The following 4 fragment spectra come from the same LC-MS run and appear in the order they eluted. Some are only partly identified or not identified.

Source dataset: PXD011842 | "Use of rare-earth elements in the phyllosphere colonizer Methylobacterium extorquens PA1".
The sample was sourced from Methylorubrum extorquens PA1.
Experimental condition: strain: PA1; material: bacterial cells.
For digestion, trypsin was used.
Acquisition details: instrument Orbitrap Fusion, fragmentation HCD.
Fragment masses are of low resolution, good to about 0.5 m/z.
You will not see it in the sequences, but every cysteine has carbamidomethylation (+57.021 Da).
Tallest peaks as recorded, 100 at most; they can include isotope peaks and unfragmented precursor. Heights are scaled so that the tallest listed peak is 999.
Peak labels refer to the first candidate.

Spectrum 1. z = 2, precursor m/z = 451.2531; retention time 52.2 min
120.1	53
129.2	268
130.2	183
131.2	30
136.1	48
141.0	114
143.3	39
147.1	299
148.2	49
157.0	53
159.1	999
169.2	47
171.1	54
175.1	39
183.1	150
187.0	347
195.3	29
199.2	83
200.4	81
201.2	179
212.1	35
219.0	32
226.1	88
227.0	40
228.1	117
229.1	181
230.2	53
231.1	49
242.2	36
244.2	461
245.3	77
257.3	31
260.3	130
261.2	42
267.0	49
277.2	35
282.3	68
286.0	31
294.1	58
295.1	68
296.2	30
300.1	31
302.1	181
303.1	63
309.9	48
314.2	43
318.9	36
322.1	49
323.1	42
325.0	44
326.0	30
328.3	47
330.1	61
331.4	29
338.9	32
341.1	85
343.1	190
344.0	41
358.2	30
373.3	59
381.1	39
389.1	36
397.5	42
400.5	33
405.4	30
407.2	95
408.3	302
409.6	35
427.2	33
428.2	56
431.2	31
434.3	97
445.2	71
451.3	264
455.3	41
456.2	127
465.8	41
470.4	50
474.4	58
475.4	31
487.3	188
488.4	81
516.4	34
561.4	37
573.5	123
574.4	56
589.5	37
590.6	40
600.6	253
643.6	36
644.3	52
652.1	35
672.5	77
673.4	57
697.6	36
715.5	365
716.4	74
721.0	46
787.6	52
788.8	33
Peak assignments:
y1: 147.1
y2: 260.3
y3: 373.3
y4: 487.3
y4^2+: 244.2
y5: 600.6
y6: 715.5
b2: 187.0
b3: 302.1
y1-H2O: 129.2
y2-H2O: 242.2
a2: 159.1
y4 iso1: 488.4
y6 iso1: 716.4
Top candidate: DADLNLIK
Conf.: fairly high, 90%
Mods: none
Protein: Ketol-acid reductoisomerase (NADP(+)) (ilvC, A9VZF3)
Precursor neutral mass: 900.492 Da

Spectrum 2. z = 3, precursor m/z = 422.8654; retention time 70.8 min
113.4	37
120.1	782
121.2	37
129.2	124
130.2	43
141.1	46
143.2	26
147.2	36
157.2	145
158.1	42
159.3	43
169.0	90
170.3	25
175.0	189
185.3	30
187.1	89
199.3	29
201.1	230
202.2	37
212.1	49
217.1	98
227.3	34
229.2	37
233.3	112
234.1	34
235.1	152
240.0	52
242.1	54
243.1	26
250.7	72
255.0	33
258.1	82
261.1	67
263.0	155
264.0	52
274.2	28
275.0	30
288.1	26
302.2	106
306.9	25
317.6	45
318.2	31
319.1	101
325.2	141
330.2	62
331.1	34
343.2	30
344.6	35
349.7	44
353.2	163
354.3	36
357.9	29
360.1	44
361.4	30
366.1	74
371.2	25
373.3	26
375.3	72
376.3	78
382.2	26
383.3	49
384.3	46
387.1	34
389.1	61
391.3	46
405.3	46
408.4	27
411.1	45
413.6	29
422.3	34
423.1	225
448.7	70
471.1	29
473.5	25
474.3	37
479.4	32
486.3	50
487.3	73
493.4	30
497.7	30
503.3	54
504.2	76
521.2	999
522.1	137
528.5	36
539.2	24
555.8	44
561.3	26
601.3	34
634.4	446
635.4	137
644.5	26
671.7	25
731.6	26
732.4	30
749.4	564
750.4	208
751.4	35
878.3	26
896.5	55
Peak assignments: no assignments
Top candidate: unknown
Precursor neutral mass: 1265.574 Da

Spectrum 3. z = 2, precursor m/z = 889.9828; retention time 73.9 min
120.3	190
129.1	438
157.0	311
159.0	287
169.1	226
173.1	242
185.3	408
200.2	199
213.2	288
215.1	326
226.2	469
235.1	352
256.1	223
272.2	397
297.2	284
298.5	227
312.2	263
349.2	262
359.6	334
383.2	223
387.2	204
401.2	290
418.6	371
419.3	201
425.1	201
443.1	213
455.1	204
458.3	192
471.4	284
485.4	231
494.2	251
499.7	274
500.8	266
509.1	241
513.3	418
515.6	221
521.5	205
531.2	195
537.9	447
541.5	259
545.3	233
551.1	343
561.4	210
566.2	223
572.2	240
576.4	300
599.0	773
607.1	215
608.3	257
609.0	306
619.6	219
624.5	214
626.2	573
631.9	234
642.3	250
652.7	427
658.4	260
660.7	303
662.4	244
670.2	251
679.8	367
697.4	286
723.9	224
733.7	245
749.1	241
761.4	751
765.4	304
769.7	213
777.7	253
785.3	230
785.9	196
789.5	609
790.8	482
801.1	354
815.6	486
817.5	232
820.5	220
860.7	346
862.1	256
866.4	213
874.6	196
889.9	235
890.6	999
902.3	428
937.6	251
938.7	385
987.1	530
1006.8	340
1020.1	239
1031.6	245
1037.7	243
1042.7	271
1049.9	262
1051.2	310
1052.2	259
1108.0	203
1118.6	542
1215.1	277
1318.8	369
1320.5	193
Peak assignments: no assignments
Top candidate: no reliable match
Precursor neutral mass: 1777.951 Da

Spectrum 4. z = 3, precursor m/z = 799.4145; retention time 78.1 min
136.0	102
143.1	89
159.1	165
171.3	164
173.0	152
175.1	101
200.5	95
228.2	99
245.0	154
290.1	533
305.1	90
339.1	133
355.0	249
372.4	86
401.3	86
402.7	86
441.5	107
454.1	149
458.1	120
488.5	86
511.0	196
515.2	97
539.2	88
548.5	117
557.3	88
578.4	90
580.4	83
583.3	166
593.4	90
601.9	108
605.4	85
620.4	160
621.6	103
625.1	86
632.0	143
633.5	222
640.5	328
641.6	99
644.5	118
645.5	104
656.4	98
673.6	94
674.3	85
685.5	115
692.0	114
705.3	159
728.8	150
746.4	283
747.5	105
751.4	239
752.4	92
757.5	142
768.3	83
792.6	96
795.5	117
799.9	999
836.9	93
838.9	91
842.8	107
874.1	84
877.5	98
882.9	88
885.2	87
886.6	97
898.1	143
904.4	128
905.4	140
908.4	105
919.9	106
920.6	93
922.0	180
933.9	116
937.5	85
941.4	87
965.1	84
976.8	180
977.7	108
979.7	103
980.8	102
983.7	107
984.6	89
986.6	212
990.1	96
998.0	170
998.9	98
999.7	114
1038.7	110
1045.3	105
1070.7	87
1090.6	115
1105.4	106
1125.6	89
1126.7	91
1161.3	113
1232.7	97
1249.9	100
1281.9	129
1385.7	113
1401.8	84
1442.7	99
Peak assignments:
y1: 175.1
y3: 401.3
y4: 458.1
y5: 644.5
y6: 757.5
y7: 904.4
y9: 1090.6
y11: 1232.7
y14^2+: 768.3
b2: 143.1
b10: 976.8
b11^2+: 539.2
b12^2+: 583.3
imm. W: 159.1
b10 iso1: 977.7
Top candidate: AAPPTVPKVDTSAADAFLWGPER
Conf.: fairly high, 90%
Mods: none
Precursor neutral mass: 2395.222 Da